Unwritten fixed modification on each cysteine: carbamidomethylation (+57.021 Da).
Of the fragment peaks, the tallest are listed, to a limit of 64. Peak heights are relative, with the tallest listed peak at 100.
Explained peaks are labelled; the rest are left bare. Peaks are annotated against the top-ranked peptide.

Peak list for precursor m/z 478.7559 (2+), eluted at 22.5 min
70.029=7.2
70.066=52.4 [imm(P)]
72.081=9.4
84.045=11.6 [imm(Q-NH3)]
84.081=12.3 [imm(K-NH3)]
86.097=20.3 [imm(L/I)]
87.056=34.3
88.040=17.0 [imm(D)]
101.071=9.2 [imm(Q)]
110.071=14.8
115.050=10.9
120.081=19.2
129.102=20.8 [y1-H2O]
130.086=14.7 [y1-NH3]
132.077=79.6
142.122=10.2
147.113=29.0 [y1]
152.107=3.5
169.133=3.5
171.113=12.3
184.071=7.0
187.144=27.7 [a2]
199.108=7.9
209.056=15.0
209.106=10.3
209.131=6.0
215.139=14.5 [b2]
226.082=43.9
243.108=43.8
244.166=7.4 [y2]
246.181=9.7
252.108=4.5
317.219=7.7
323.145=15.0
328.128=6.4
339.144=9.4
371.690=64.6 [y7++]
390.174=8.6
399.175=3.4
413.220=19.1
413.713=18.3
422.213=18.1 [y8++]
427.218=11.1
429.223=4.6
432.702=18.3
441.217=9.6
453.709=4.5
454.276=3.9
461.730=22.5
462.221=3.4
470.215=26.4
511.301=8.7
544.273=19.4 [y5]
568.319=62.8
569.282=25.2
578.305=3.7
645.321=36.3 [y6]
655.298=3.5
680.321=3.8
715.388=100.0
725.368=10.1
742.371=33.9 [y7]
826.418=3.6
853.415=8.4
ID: LTPTGDQPK, 0.99
Modified residues: none
Chemical formula: C41H69N11O15
Monoisotopic mass: 955.4975 Da
Explained intensity: 35%
Cleavages seen: 6 of 8
Protein: Prealbumin-like fold domain-containing protein (RAM_41670, A0A9R0P5Q8)
Protein's organism: Amycolatopsis mediterranei
Residues the ladder does not order: G5-Q7
Apparently also in the isolation window: NQFGGHAVK [z=2] - 243.108 -> b2 | 246.181 -> y2 | 317.219 -> y3 | 390.174 -> b3 | 454.276 -> y4 | 511.301 -> y5 | 568.319 -> y6 | 715.388 -> y7

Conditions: Species: Amycolatopsis mediterranei S699. Experimental condition: material: cells. Digest: trypsin. Spectra from Q Exactive.